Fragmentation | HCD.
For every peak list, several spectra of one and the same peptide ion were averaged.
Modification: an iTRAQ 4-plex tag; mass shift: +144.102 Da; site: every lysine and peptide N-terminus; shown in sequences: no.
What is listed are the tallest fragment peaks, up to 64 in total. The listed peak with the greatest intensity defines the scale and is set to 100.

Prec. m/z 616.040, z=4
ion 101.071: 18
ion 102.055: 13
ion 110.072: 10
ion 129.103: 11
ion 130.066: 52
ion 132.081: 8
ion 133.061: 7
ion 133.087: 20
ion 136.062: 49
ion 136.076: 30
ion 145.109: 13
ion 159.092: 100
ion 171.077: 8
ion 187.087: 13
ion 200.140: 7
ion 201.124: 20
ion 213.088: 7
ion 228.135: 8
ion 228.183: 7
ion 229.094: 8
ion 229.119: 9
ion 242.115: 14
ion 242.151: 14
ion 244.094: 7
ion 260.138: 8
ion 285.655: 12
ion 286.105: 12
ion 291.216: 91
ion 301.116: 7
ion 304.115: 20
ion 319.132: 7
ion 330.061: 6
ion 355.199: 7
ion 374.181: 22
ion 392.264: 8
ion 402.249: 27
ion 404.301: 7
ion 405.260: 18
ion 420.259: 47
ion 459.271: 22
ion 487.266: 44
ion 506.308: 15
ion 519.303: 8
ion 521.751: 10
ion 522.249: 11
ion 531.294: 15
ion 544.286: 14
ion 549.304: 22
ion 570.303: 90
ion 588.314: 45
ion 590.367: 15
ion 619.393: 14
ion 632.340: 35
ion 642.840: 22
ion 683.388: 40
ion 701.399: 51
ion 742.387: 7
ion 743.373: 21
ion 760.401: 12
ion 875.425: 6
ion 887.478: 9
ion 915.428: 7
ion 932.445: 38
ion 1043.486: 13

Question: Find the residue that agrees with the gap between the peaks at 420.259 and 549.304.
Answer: A residue mass of 129.043, that of glutamate (E), matches the observed gap of 129.045.

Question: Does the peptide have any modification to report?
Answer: Yes, this peptide carries phosphorylation on T15.

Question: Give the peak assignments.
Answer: y1 +K (291.216) | y2 +E (420.259) | y3 +E (549.304) | b1 +D (260.138) | b2 +N (374.181) | b3 +L (487.266) | b4 +T (588.314) | b5 +L (701.399) | b6 +W (887.478) | y2-H2O (402.249) | y3-H2O (531.294) | y4-H3PO4 (632.340) | y5-H3PO4 (760.401) | y6-H3PO4 (875.425) | y7-H3PO4 (932.445) | b4-H2O (570.303) | b5-H2O (683.388) | a3 (459.271) | int(NL-CO) (200.140) | int(DL-CO) (201.124) | int(NL) (228.135) | int(DL) (229.119) | int(LQ) (242.151) | int(DQ) (244.094) | int(TSD-H2O) (286.105) | int(QGD) (301.116) | int(TSD) (304.115) | Q immonium (101.071) | E immonium (102.055) | W immonium (159.092) | whole tag (145.109)

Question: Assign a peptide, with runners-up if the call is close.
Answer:
* DNLTLWTSDLQGDQT[+79.9663]EEK, probability 98%